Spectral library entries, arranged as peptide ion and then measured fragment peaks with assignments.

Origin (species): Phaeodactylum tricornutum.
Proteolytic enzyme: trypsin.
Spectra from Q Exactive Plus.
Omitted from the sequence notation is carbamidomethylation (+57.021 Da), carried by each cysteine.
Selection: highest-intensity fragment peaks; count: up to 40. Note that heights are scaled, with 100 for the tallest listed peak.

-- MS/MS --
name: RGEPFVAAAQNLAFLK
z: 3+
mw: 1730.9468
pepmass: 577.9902
质荷比          相对强度         归属
120.08       83           imm(F)
129.10       37           y1-H2O
130.09       18           y1-NH3
136.07       28
143.08       12           internal AA
143.12       15           internal VA-CO
147.11       37           y1
159.09       13
171.11       8            internal VA
173.13       12
175.12       23
185.16       9
186.12       10
187.14       11
200.10       10           internal AQ
201.12       11
215.14       10
228.13       12           internal NL
260.20       24           y2
299.17       12           internal NLA
343.17       19           b3
343.68       14           b6^2
379.20       16           b7^2
407.26       15           y3
440.22       23           b4
478.30       19           y4
559.29       23           a5
587.29       100          b5
591.38       10           y5
658.36       26           a6
686.36       71           b6
705.43       21           y6
729.40       15           a7
757.40       44           b7
800.43       15           a8
816.44       13
828.43       22           b8
833.48       12           y7
904.52       17           y8
975.55       12           y9
Match probability: 0.99

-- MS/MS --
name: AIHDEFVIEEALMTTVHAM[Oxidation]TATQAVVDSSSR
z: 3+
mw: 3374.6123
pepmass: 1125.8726
质荷比          相对强度         归属
253.09       53           internal HD
304.17       34           b3-H2O
322.18       65           b3
382.13       25           internal HDE
436.21       83           y4
529.20       13           internal HDEF
551.24       13           y5
566.25       50           b5
592.28       14           b10^2
650.30       14           y6
685.33       25
713.32       57           b6
749.37       25           y7
788.87       14           y15^2
812.39       69           b7
820.41       28           y8
925.48       41           b8
948.47       23           y9
1054.51      27           b9
1064.50      32           y29^3
1069.53      12
1136.55      39
1183.55      15           b10
1226.57      36
1237.60      77
1254.59      41           b11
1282.62      47           y24^2
1333.15      24
1367.68      14           b12
1368.64      91           y13
1405.69      26           y26^2
1439.67      88           y14
1470.73      26
1527.72      34           y28^2
1576.73      100          y15
1578.75      28
1675.81      28           y16
1776.85      13           y17
1877.89      23           y18
2009.92      13
Match probability: 0.90

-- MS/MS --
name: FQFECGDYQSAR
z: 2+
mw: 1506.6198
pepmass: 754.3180
质荷比          相对强度         归属
120.08       100          imm(F)
129.10       8
133.04       4            imm(C(cam))
136.08       8            imm(Y)
165.10       40
175.12       15           y1
187.14       4
205.10       5
215.14       4
217.08       6
231.11       5
242.08       6
249.12       5
259.11       16           b2-NH3
276.13       43           b2
289.16       10
292.13       7
316.15       4
333.09       4            internal CGD
333.19       7            y3
403.16       9
421.17       8
423.20       4            b3
461.21       6
492.24       8
494.26       4
502.23       5
546.32       5
576.24       6
624.31       23           y5
675.30       5
796.36       18           y7
956.39       28           y8
987.51       36
1018.46      4
1067.42      4            y9-H2O
1085.43      23           y9
1086.42      7
1232.50      48           y10
1343.53      5            y11-NH3
Match probability: 0.99